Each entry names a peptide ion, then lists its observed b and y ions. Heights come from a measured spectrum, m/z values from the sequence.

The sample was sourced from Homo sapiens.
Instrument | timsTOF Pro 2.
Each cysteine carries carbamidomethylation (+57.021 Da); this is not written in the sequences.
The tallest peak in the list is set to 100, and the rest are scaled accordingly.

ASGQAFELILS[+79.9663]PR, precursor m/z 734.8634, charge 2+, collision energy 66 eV
mass=175.119;height=17 = y1,mass=216.098;height=15 = b3,mass=272.172;height=100 = y2,mass=344.156;height=18 = b4,mass=415.194;height=46 = b5
mass=439.170;height=21 = y3,mass=552.254;height=11 = y4,mass=562.262;height=6 = b6,mass=665.338;height=27 = y5,mass=691.305;height=14 = b7
mass=778.422;height=24 = y6,mass=804.389;height=7 = b8,mass=907.465;height=33 = y7,mass=917.473;height=3 = b9,mass=1030.557;height=6 = b10
mass=1054.533;height=18 = y8,mass=1125.570;height=17 = y9,mass=1310.650;height=16 = y11,mass=1397.682;height=13 = y12

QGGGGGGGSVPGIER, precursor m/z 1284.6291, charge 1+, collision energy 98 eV
mass=414.173;height=9 = b6,mass=417.246;height=14 = y3,mass=471.195;height=43 = b7,mass=474.267;height=35 = y4,mass=528.216;height=27 = b8
mass=571.320;height=100 = y5,mass=615.248;height=19 = b9,mass=670.388;height=12 = y6,mass=714.317;height=38 = b10,mass=757.420;height=21 = y7
mass=814.442;height=22 = y8,mass=868.391;height=15 = b12,mass=928.485;height=10 = y10,mass=1042.528;height=36 = y12,mass=1110.517;height=29 = b14

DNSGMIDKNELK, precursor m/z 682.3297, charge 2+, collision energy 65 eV
mass=230.077;height=70 = b2,mass=260.197;height=78 = y2,mass=317.109;height=43 = b3,mass=374.131;height=94 = b4,mass=389.239;height=63 = y3
mass=503.282;height=65 = y4,mass=505.171;height=43 = b5,mass=618.255;height=35 = b6,mass=631.377;height=86 = y5,mass=746.404;height=88 = y6
mass=859.488;height=100 = y7,mass=975.420;height=24 = b9,mass=990.529;height=26 = y8,mass=1047.550;height=40 = y9,mass=1104.463;height=24 = b10
mass=1134.582;height=76 = y10,mass=1217.547;height=24 = b11

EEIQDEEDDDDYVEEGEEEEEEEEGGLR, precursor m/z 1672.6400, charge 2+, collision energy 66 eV
mass=175.119;height=88 = y1,mass=259.092;height=30 = b2,mass=345.224;height=39 = y3,mass=372.177;height=43 = b3,mass=402.246;height=40 = y4
mass=500.235;height=55 = b4,mass=531.289;height=33 = y5,mass=615.262;height=61 = b5,mass=660.331;height=54 = y6,mass=744.305;height=32 = b6
mass=789.374;height=100 = y7,mass=873.347;height=52 = b7,mass=918.416;height=73 = y8,mass=988.374;height=26 = b8,mass=1047.459;height=52 = y9
mass=1103.401;height=23 = b9,mass=1176.501;height=28 = y10,mass=1218.428;height=7 = b10,mass=1305.544;height=27 = y11,mass=1333.455;height=46 = b11
mass=1434.587;height=25 = y12,mass=1491.608;height=61 = y13,mass=1496.518;height=6 = b12,mass=1595.587;height=19 = b13,mass=1620.651;height=54 = y14
mass=1724.629;height=20 = b14,mass=1749.693;height=55 = y15,mass=1848.762;height=61 = y16,mass=1853.672;height=13 = b15,mass=1910.693;height=6 = b16

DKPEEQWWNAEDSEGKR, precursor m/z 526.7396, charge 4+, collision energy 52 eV
mass=470.225;height=61 = b4,mass=576.310;height=39 = y5,mass=599.267;height=64 = b5,mass=691.337;height=100 = y6,mass=820.380;height=70 = y7
mass=891.417;height=66 = y8,mass=965.416;height=73 = b16^2,mass=1005.460;height=66 = y9,mass=1099.484;height=27 = b8

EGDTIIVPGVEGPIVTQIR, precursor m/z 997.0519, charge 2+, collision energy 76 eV
mass=288.203;height=17 = y2,mass=302.098;height=21 = b3,mass=403.146;height=65 = b4,mass=416.262;height=10 = y3,mass=516.230;height=29 = b5
mass=517.309;height=15 = y4,mass=616.378;height=9 = y5,mass=629.314;height=36 = b6,mass=728.383;height=31 = b7,mass=825.435;height=8 = b8
mass=826.515;height=13 = y7,mass=882.457;height=8 = b9,mass=883.536;height=16 = y8,mass=981.525;height=12 = b10,mass=1012.579;height=13 = y9
mass=1110.568;height=17 = b11,mass=1111.647;height=5 = y10,mass=1168.668;height=11 = y11,mass=1265.721;height=100 = y12,mass=1364.790;height=60 = y13
mass=1477.874;height=18 = y14,mass=1590.958;height=5 = y15

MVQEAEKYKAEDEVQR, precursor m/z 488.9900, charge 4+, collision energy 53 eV
mass=175.119;height=65 = y1,mass=231.116;height=21 = b2,mass=266.148;height=29 = y4^2,mass=303.178;height=55 = y2,mass=359.175;height=25 = b3
mass=402.246;height=83 = y3,mass=487.749;height=47 = y8^2,mass=531.289;height=63 = y4,mass=559.254;height=18 = b5,mass=569.280;height=21 = y9^2
mass=633.328;height=17 = y10^2,mass=646.315;height=91 = y5,mass=654.319;height=9 = b11^2,mass=733.368;height=19 = y12^2,mass=775.358;height=91 = y6
mass=776.353;height=20 = b13^2,mass=797.889;height=30 = y13^2,mass=846.395;height=100 = y7,mass=974.490;height=57 = y8,mass=1137.553;height=48 = y9
mass=1265.648;height=4 = y10,mass=1394.691;height=21 = y11,mass=1465.728;height=14 = y12

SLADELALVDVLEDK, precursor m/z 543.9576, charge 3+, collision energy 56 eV
mass=201.123;height=60 = b2,mass=262.140;height=84 = y2,mass=272.160;height=82 = b3,mass=387.187;height=100 = b4,mass=391.182;height=49 = y3
mass=504.266;height=87 = y4,mass=516.230;height=80 = b5,mass=603.335;height=29 = y5,mass=700.351;height=36 = b7,mass=718.362;height=71 = y6
mass=817.430;height=58 = y7,mass=930.514;height=40 = y8

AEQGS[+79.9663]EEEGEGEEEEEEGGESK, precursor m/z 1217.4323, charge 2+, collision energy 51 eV
mass=147.113;height=72 = y1,mass=234.145;height=100 = y2,mass=363.187;height=61 = y3,mass=420.209;height=9 = y4,mass=477.230;height=96 = y5
mass=606.273;height=64 = y6,mass=682.208;height=67 = b6,mass=735.316;height=88 = y7,mass=864.358;height=24 = y8,mass=993.401;height=39 = y9
mass=1122.443;height=30 = y10,mass=1251.486;height=21 = y11,mass=1308.507;height=58 = y12,mass=1437.550;height=41 = y13,mass=1441.464;height=27 = b13
mass=1494.571;height=63 = y14,mass=1623.614;height=71 = y15,mass=1752.657;height=39 = y16,mass=1881.699;height=33 = y17

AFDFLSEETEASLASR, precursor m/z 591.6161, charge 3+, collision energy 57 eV
mass=219.113;height=32 = b2,mass=262.151;height=33 = y2,mass=333.188;height=54 = y3,mass=334.140;height=27 = b3,mass=446.272;height=51 = y4
mass=533.304;height=39 = y5,mass=594.292;height=42 = b5,mass=604.341;height=100 = y6,mass=733.384;height=24 = y7,mass=834.432;height=58 = y8
mass=1092.517;height=36 = y10,mass=1179.549;height=44 = y11

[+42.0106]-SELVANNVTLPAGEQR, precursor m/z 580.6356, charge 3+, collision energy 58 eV
mass=175.119;height=32 = y1,mass=432.220;height=43 = y3,mass=471.245;height=19 = b4,mass=489.242;height=59 = y4,mass=542.282;height=37 = b5
mass=542.791;height=78 = y10^2,mass=560.279;height=31 = y5,mass=656.325;height=14 = b6,mass=657.331;height=100 = y6,mass=741.407;height=11 = y14^2
mass=871.463;height=51 = y8,mass=1083.568;height=16 = b10,mass=1084.575;height=21 = y10,mass=1251.658;height=34 = b12